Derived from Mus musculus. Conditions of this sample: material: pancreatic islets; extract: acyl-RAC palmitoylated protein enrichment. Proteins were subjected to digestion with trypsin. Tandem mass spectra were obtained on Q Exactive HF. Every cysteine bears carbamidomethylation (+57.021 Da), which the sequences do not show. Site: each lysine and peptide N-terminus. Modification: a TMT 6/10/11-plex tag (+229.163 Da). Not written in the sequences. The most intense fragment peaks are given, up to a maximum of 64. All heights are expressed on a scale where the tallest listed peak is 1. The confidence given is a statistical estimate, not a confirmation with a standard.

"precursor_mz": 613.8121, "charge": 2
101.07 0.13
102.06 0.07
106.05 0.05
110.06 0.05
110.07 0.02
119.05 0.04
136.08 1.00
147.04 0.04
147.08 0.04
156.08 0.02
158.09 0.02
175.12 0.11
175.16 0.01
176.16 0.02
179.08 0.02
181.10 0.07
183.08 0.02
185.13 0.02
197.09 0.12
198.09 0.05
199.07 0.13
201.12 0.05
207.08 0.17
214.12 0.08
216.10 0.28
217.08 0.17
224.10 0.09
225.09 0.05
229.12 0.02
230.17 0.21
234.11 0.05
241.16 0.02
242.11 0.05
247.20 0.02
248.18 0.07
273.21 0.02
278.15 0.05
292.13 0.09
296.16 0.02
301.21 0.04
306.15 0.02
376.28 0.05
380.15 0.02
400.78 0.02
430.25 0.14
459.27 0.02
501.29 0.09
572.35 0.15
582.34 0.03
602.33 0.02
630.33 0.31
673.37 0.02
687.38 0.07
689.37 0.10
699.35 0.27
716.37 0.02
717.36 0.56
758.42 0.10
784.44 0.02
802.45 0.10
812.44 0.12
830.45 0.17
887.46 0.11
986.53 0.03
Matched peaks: 106.05 y1 +S, 234.11 y2 +Q, 301.21 b1 +A, 430.25 b2 +E, 501.29 b3 +A, 630.33 b4 +E, 717.36 b5 +S, 830.45 b6 +L, 216.10 y2-H2O, 217.08 y2-NH3, 380.15 y3-NH3, 699.35 b5-H2O, 812.44 b6-H2O, 273.21 a1, 602.33 a4, 689.37 a5, 802.45 a6, 201.12 int. SL, 292.13 int. YQ, 101.07 Q immonium, 102.06 E immonium, 136.08 Y immonium, 230.17 intact tag
Hits: {"AEAESLYQS": "99%"}
PTMs: only the fixed ones; Chemical formula: C50[13C]4H84N11[15N]O20; Theoretical neutral mass: 1225.6029 Da; Intensity explained: 66%; Order not shown by the fragments: none